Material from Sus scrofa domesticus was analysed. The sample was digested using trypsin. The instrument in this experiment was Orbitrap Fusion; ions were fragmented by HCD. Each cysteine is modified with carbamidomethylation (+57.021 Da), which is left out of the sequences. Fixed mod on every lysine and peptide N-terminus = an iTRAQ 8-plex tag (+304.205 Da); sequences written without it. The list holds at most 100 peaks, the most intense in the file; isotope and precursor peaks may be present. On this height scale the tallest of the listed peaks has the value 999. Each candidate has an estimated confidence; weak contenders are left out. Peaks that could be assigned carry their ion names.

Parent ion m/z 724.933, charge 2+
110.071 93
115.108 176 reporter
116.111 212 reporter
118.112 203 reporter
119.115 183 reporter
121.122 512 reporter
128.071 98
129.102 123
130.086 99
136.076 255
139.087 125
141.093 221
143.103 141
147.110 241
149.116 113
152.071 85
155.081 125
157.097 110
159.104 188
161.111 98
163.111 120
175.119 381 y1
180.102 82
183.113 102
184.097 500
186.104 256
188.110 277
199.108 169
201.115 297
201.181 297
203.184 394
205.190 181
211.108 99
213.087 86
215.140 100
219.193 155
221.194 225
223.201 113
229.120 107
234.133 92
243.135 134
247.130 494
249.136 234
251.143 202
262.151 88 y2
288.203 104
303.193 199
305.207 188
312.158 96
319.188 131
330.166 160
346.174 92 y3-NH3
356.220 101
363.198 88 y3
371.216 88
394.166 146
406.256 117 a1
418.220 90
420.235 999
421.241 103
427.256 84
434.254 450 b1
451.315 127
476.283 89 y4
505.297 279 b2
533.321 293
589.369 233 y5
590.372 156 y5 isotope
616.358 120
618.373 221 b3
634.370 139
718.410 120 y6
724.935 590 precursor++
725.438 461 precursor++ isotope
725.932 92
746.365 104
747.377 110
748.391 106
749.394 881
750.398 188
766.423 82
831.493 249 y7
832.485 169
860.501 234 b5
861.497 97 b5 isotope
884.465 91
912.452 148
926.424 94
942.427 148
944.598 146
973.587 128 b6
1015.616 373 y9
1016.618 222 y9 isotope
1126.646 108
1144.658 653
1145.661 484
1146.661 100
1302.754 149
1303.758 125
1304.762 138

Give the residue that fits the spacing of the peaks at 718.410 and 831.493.
Observed difference: 113.083. Matching residue: leucine or isoleucine (L/I). Residue mass: 113.084.

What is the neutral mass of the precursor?
In daltons, 1447.851, from (m/z − 1.00728) × 2.

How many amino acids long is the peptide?
Residue count: 10.

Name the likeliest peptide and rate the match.
EAILELITSR
Assignment confidence: 0.99
Next best: none in contention